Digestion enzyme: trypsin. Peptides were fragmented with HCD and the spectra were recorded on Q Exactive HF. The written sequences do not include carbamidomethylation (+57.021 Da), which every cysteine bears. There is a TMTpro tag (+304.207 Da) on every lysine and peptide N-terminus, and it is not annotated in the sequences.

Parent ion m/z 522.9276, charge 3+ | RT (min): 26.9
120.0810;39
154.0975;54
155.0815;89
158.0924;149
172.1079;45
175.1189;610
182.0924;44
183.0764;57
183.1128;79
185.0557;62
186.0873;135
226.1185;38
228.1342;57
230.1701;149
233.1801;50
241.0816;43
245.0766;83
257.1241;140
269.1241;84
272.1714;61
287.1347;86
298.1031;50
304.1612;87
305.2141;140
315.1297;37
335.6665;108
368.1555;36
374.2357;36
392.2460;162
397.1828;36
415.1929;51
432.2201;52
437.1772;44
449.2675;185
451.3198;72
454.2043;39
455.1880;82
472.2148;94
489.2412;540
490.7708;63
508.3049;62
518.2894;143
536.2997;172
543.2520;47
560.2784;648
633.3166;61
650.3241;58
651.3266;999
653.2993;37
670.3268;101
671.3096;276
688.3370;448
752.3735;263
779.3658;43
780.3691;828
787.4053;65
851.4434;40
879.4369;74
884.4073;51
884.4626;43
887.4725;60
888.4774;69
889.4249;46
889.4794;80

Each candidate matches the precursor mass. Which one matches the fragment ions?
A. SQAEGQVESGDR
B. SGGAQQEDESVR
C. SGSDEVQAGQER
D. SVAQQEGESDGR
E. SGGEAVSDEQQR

C; SGSDEVQAGQER. The number of matched b and y ions is 2 for A, 3 for B, 13 for C, 2 for D and 4 for E.

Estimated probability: 99%
Matched peaks: 175.1189 y(1); 304.1612 y(2); 432.2201 y(3); 489.2412 y(4); 560.2784 y(5); 688.3370 y(6); 787.4053 y(7); 392.2460 b(1); 449.2675 b(2); 536.2997 b(3); 651.3266 b(4); 780.3691 b(5); 879.4369 b(6); 158.0924 y(1)-NH3; 287.1347 y(2)-NH3; 415.1929 y(3)-NH3; 472.2148 y(4)-NH3; 543.2520 y(5)-NH3; 670.3268 y(6)-H2O; 671.3096 y(6)-NH3; 335.6665 y(6)-H2O^2+; 518.2894 b(3)-H2O; 633.3166 b(4)-H2O; 508.3049 a(3); 752.3735 a(5); 851.4434 a(6); 186.0873 int(GQ); 228.1342 int(VQ); 245.0766 int(DE); 257.1241 int(QAG); 315.1297 int(GQE); 305.2141 cleaved tag